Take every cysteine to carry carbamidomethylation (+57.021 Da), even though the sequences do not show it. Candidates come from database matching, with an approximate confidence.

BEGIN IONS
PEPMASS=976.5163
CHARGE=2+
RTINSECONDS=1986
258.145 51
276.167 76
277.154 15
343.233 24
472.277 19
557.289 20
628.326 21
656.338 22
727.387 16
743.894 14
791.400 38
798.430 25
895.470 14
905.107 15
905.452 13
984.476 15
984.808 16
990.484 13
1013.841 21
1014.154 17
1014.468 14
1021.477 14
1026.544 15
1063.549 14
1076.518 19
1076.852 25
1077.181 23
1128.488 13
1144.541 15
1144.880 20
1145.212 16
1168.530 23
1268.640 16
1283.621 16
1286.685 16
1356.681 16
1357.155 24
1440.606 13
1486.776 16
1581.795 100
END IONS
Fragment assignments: y15 at 1581.795, b3 at 258.145, y15 2+ at 791.400, y8 at 798.430, y6 at 628.326, y5 at 557.289, y7 at 727.387, y10 at 1026.544
First choice: TVGIPESELDIAVAPMGPR
Reliability: 0.90
Close rivals: none
Formula: C85H142N22O28S | Mass error: +4.9 ppm | Explained intensity: 32% | Backbone bonds with an ion: 7 of 18 | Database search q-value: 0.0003 | Species: Myxococcus xanthus | Precursor neutral mass: 1951.018 Da | Residues whose order the peaks leave open: T1-G3, P5-L9, D10-I11, P15-R19

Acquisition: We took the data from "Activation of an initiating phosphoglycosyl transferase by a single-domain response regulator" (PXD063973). Species of origin: Myxococcus xanthus DK 1622. Experimental condition: strain: DK1622 background; material: cells. The sample was digested using trypsin. Data were collected with HCD fragmentation on Orbitrap Exploris 480.